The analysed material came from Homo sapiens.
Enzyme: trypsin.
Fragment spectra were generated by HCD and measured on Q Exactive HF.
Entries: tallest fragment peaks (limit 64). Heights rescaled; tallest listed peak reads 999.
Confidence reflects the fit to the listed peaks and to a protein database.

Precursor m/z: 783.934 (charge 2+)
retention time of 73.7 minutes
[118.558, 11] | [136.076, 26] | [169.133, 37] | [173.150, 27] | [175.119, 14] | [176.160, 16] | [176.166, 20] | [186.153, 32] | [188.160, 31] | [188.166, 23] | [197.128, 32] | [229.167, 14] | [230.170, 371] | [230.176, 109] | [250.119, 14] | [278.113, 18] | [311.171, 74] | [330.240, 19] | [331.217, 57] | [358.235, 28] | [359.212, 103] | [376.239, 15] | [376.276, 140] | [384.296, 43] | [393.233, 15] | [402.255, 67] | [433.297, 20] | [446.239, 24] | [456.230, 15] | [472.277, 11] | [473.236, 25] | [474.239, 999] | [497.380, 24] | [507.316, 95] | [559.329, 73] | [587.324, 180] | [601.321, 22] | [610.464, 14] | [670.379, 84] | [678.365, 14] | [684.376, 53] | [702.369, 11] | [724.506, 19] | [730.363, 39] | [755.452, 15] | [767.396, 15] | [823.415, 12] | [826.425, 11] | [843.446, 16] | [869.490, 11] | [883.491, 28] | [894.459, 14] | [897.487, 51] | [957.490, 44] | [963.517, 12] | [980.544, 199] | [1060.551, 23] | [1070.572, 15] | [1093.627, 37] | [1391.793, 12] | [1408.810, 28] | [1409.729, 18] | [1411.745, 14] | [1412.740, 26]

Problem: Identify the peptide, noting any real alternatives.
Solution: [TMT6plex]-EDIPVNYMK[TMT6plex] (confident)

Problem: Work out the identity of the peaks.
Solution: y1 +K[TMT6plex] (376.276), y2 +M (507.316), y3 +Y (670.379), y5 +VN (883.491), y6 +P (980.544), y7 +I (1093.627), b1 +[TMT6plex]-E (359.212), b2 +D (474.239), b3 +I (587.324), b4 +P (684.376), b6 +VN (897.487), b7 +Y (1060.551), y4-NH3 (767.396), y6-NH3 (963.517), b2-H2O (456.230), a1 (331.217), a3 (559.329), a6 (869.490), internal-PV-CO (169.133), internal-PV (197.128), internal-NY-CO (250.119), internal-NY (278.113), internal-PVN (311.171), immonium Y (136.076), whole tag (230.170)

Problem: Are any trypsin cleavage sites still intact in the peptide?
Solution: The peptide contains none.

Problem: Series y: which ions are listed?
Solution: y1, y2, y3, y5, y6 and y7.

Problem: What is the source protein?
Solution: Beta-hexosaminidase subunit alpha (HEXA, P06865), residues 394 to 402.

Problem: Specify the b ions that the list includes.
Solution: b1, b2, b3, b4, b6 and b7.